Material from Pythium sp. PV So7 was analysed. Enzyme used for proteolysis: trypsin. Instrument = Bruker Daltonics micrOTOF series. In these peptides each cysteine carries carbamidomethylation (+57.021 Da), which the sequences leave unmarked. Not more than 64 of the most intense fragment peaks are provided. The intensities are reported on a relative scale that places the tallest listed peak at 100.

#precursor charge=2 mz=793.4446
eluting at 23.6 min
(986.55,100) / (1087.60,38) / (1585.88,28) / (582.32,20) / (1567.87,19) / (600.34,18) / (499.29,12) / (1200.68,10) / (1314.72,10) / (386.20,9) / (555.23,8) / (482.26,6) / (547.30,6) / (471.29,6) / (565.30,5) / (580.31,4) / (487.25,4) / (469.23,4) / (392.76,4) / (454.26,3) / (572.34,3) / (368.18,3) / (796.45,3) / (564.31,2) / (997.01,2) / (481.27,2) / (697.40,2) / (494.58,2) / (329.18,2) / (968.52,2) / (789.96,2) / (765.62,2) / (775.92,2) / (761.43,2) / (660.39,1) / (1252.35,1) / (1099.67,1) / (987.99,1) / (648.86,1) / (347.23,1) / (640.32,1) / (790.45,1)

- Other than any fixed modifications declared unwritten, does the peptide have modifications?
  None.

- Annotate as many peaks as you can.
  347.23 → y3+ +LSK
547.30 → y5+ +AE
660.39 → y6+ +I
761.43 → y7+ +T
986.55 → y9+ +PQ
1087.60 → y10+ +T
1200.68 → y11+ +L
1314.72 → y12+ +N
386.20 → b4+
499.29 → b5+ +L
600.34 → b6+ +T
697.40 → b7+ +P
968.52 → y9-H2O+
648.86 → y12-H2O++
481.27 → b5-H2O+
482.26 → b5-NH3+
582.32 → b6-H2O+
471.29 → a5+
572.34 → a6+
1585.88 → precursor+
329.18 → internal NLT
640.32 → internal PQTIAE

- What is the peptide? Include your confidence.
  TGINLTPQTIAELSK
Reliability: near certain